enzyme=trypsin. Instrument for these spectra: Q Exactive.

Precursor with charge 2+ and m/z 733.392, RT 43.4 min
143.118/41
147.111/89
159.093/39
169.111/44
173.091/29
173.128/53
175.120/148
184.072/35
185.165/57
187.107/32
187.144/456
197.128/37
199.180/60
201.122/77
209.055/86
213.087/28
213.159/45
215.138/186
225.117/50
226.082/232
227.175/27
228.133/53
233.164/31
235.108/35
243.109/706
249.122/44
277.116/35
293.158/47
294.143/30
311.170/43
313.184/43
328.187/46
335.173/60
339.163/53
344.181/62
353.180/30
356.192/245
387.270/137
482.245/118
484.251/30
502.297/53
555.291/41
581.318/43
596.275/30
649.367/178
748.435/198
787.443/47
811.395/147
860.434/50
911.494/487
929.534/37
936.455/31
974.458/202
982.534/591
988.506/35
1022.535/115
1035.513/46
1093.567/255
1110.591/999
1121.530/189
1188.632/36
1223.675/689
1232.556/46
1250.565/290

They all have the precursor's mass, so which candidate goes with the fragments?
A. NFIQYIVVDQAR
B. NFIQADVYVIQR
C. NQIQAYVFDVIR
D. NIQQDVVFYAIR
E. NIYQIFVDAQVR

Final answer: C, NQIQAYVFDVIR. Per candidate, the matched b and y ions number 1 for A, 1 for B, 13 for C, 6 for D and 2 for E.

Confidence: 0.99
Identified fragments: 1110.59 [y9], 243.11 [b2], 1223.68 [y10], 982.53 [y8], 911.49 [y7], 1093.57 [y9-NH3], 356.19 [b3], 226.08 [b2-NH3], 748.44 [y6], 649.37 [y5], 175.12 [y1], 387.27 [y3], 185.17 [internal-VI-CO], 339.16 [b3-NH3], 502.30 [y4], 328.19 [internal-DVI], 213.16 [internal-VI], 313.18 [internal-IQA], 555.29 [b5], 235.11 [internal-AY], 484.25 [b4]
Probable second peptide in the scan: TIEFYTEVFGMK [z=2] - 147.11 [y1], 215.14 [b2], 335.17 [y3], 344.18 [b3], 482.25 [y4], 811.40 [y7], 974.46 [y8], 1121.53 [y9]